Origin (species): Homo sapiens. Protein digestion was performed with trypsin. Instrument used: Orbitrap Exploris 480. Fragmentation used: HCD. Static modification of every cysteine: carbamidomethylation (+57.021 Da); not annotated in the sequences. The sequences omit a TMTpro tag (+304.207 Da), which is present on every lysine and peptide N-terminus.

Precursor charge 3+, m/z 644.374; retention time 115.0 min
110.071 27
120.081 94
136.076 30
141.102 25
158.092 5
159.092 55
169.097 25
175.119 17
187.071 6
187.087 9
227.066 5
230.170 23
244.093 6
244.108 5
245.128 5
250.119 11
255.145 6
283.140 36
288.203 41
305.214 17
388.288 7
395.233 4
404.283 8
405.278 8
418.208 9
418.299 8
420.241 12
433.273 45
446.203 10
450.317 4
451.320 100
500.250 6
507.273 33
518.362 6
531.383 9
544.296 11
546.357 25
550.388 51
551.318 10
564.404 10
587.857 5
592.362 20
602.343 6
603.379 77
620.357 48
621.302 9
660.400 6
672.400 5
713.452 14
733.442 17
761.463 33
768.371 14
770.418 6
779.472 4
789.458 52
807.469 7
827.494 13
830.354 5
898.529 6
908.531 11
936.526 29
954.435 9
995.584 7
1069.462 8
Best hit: QIGWFPANYVK - 0.99
Modified residues: only the fixed ones
Chemical formula: C81[13C]14H141N17[15N]4O21
Explained intensity: 63%
Source protein: Intersectin-1 (ITSN1, Q15811)
Protein's organism: Homo sapiens
Fragment assignments: y1 = 451.320, y2 = 550.388, y3 = 713.452, y4 = 827.494, y5 = 898.529, y6 = 995.584, b1 = 433.273, b2 = 546.357, b3 = 603.379, b4 = 789.458, b5 = 936.526, a1 = 405.278, a2 = 518.362, a4 = 761.463, a5 = 908.531, PA-CO internal = 141.102, PA internal = 169.097, GW internal = 244.108, FP internal = 245.128, PAN internal = 283.140, PANY internal = 446.203, F immonium = 120.081, Y immonium = 136.076, W immonium = 159.092, whole tag = 305.214
Likely also present: DSLLQDGEFSMDLR, 3+, precursor 643.99. Ions: y1 = 175.119, y2 = 288.203, b2 = 507.273, b3 = 620.357, y5 = 621.302, b4 = 733.442, y6 = 768.371, y8 = 954.435, y9 = 1069.462